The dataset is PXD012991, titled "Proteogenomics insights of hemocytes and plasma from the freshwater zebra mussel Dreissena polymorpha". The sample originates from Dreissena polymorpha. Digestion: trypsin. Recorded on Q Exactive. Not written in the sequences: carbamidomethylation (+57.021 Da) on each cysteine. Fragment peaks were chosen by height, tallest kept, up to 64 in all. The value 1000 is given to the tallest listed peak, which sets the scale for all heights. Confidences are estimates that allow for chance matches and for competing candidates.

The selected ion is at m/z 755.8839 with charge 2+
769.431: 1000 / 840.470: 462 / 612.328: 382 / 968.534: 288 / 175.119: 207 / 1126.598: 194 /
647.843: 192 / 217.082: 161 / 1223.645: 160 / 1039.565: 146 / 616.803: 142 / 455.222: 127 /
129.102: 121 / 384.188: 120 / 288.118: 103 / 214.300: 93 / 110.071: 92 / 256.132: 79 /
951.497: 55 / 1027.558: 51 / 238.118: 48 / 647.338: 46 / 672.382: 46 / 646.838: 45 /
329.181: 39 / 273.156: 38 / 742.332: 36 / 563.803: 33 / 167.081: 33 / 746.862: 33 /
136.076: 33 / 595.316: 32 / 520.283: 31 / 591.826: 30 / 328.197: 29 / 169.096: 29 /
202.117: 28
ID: TDAPSAQAPSGPQKR
Match probability: 99%
Chemical formula: C62H103N21O23
Error: -0.2 ppm
Share of listed intensity explained: 82%
Source protein: Tyrosine-protein kinase (DPMN_083913, A0A9D3Y9P6)
Protein positions: 42-56
Observed mass: 1509.753 Da
Order taken from the database: T1-D2, S10-K14
Peaks accounted for: 169.096 int(AP); 175.119 y1+; 217.082 b2+; 238.118 int(APS-H2O); 256.132 int(APS); 288.118 b3+; 384.188 int(PSAQ); 455.222 int(PSAQA); 520.283 y10++; 563.803 y11++; 595.316 int(PSGPQK); 612.328 y12++; 647.843 y13++; 672.382 y6+; 742.332 b8+; 769.431 y7+; 840.470 y8+; 951.497 y9-NH3+; 968.534 y9+; 1039.565 y10+; 1126.598 y11+; 1223.645 y12+